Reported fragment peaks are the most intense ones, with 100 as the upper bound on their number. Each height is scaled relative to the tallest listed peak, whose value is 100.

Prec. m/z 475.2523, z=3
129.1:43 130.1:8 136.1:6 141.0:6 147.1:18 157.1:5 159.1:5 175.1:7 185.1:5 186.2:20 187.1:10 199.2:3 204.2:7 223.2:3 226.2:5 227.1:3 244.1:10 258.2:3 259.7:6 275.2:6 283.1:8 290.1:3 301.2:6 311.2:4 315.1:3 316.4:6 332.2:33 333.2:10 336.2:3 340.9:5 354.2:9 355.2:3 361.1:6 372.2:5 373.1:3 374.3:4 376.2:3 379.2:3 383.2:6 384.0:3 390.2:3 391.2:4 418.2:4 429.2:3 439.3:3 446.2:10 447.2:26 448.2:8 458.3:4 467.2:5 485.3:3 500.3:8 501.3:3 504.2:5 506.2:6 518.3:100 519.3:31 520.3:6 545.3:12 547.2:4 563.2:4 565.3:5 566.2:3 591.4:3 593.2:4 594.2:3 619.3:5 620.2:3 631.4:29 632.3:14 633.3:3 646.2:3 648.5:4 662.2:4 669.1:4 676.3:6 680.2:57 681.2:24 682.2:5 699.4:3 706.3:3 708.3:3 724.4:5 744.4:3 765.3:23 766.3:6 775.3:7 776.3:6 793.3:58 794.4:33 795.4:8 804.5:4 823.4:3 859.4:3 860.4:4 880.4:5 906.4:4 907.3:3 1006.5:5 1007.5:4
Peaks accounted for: {"129.1": "y1-H2O", "147.1": "y1", "175.1": "b2", "275.2": "y2", "283.1": "b5^2+", "290.1": "b3", "332.2": "y3", "418.2": "b4", "429.2": "y4-H2O", "446.2": "y12^3+", "447.2": "y4", "448.2": "y4 M+1", "500.3": "y5-H2O", "518.3": "y5", "519.3": "y5 M+1", "565.3": "b5", "631.4": "y6", "632.3": "y6 M+1", "680.2": "b6", "681.2": "b6 M+1", "744.4": "y7", "765.3": "a7", "793.3": "b7", "794.4": "b7 M+1", "859.4": "y8", "906.4": "b8", "907.3": "b8 M+1", "1006.5": "y9", "1007.5": "y9 M+1"}
Putative IDs:
1. SSDKFDIIADGKK (99%)
PTMs: none
Formula: C62H102N16O22
Precursor error: -0.3 ppm
Bond coverage: 12 of 12
Protein's organism: Homo sapiens
Order not fixed by the main ion series: none

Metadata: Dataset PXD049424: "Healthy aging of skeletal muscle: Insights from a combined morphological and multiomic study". In terms of species, the sample is from Homo sapiens. Digestion: trypsin. How were the spectra acquired? On Orbitrap Fusion Lumos, using HCD. The fragment scans are low resolution (about ±0.5 m/z).